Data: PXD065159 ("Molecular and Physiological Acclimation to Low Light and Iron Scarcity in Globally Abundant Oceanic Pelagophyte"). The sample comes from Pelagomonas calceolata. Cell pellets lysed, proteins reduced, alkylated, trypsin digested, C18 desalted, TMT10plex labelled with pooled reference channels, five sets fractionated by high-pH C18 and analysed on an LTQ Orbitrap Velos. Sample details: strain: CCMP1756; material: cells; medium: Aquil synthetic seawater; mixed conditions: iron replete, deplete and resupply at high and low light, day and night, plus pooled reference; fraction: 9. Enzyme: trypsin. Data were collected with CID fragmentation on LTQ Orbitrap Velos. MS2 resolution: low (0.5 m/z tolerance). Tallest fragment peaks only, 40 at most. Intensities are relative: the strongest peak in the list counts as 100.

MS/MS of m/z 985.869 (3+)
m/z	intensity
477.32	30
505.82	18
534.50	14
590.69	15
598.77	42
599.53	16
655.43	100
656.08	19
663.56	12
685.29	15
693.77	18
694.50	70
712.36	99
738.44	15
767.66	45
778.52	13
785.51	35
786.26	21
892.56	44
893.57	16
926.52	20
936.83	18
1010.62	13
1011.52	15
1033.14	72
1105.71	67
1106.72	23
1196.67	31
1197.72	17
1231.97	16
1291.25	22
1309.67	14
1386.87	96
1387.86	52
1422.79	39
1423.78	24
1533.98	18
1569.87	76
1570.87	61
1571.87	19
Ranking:
  [TMT6plex]-LYTMSNAGELLFPAINVNDSVTK[TMT6plex] [confident]
PTMs: a TMT 6/10/11-plex tag on the N-terminus and a TMT 6/10/11-plex tag on K23 | Molecular formula: C127[13C]8H217N29[15N]2O40S | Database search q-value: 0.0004 | Neutral mass: 2954.585 Da | Order taken from the database: L1-M4, S5-A7, P13-I15, N16-V17, S20-V21, T22-K23
Interpreted peaks:
mz,ion
477.32,y2
505.82,b7^2+
534.50,b8^2+
655.43,b10^2+
663.56,y4
693.77,y11^2+
712.36,b11^2+
738.44,b4
767.66,y12^2+
778.52,y5
785.51,b12^2+
892.56,y6
893.57,y6 iso1
1010.62,b7
1105.71,y8
1106.72,y8 iso1
1196.67,b9
1197.72,b9 iso1
1309.67,b10
1386.87,y11
1387.86,y11 iso1
1422.79,b11
1423.78,b11 iso1
1533.98,y12
1569.87,b12
1570.87,b12 iso1